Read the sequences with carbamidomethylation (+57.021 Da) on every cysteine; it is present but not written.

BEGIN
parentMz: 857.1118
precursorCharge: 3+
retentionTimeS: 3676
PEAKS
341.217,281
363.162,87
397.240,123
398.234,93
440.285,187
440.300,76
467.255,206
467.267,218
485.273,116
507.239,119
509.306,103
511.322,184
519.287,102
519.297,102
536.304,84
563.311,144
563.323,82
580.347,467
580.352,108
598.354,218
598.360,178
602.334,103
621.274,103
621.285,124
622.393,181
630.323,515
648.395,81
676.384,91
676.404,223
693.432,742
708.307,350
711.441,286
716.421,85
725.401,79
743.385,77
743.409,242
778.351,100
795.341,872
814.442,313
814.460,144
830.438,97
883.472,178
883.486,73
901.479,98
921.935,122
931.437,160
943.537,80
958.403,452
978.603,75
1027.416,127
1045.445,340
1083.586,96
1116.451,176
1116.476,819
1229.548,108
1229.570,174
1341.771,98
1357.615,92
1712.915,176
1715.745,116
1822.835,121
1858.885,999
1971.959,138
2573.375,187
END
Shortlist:
1) IINVASIPGLSFQLASYSSNNSMR (0.99)
PTMs: none
Error: +5.0 ppm
Share of listed intensity explained: 57%
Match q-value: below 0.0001
Neutral mass: 2568.314 Da
Peak assignments:
- y17, 1858.885
- y7, 795.341
- y10, 1116.476
- b7-H2O, 693.432
- int(PGLSFQ), 630.323
- b6-H2O, 580.347
- y8, 958.403
- y6, 708.307
- y9, 1045.445
- b7, 711.441
- b3, 341.217
- b6, 598.354
- b4, 440.285
- b5, 511.322
- y18, 1971.959
- y9-H2O, 1027.416
- y4, 507.239
- y11, 1229.548
- y5, 621.274
- y12, 1357.615
- b10, 978.603

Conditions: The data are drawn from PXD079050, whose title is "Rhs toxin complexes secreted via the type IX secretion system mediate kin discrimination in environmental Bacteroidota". Sample origin: Chryseobacterium nematophagum. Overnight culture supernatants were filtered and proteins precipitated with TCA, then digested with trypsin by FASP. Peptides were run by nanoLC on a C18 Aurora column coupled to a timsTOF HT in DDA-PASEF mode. The sample: material: culture supernatant (secreted proteins); genotype: wild type; time: overnight culture; extract: TCA precipitation. For digestion, trypsin was used. Spectrometer: timsTOF HT.